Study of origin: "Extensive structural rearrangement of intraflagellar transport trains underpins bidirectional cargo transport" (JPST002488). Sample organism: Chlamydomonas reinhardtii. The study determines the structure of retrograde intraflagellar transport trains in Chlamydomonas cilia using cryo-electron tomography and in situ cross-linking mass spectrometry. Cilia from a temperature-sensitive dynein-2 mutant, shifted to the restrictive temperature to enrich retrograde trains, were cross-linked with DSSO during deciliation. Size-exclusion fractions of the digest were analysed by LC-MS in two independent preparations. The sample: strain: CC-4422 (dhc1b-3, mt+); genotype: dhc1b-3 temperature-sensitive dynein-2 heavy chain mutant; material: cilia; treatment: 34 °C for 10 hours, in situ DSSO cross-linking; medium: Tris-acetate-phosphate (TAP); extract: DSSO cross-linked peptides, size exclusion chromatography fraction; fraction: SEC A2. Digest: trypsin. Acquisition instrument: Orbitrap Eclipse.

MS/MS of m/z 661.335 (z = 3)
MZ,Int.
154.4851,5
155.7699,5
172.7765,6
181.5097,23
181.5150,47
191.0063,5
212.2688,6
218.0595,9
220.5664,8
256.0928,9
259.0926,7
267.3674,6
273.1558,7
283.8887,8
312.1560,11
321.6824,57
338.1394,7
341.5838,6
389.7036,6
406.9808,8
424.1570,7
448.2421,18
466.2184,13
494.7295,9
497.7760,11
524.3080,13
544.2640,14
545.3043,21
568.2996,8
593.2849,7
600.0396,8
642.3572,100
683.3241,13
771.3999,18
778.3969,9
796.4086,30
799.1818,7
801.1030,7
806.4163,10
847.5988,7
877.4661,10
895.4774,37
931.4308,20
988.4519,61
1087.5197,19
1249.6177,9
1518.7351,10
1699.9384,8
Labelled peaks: y5 (545.3043); y5++ (273.1558); y6 +P (642.3572); y6++ (321.6824); y7 +E (771.3999); y8 +C[+57.0215] (931.4308); y8++ (466.2184); y9 +G (988.4519); y9++ (494.7295); y10 +V (1087.5197); y10++ (544.2640); b2 +EE (259.0926); b5 +LPV (568.2996); b6 +D (683.3241); b7 +L (796.4086); b8 +V (895.4774); b7-H2O (778.3969); b8-H2O (877.4661); int(GC[+57.0215]) (218.0595); int(PVD) (312.1560); int(PVDLV) (524.3080)
Top candidate: EELPVDLVVGC[+57.0215]EPPSVSR (confidence 99%)
Modified residues: carbamidomethylation on C11 | Formula: C85H140N22O30S | Intensity explained: 65% | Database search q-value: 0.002 | From protein: Cilia- and flagella-associated protein 61 (CFAP61, A8IF44) | Protein positions: 866-883 | Organism: Chlamydomonas reinhardtii | Neutral mass: 1980.983 Da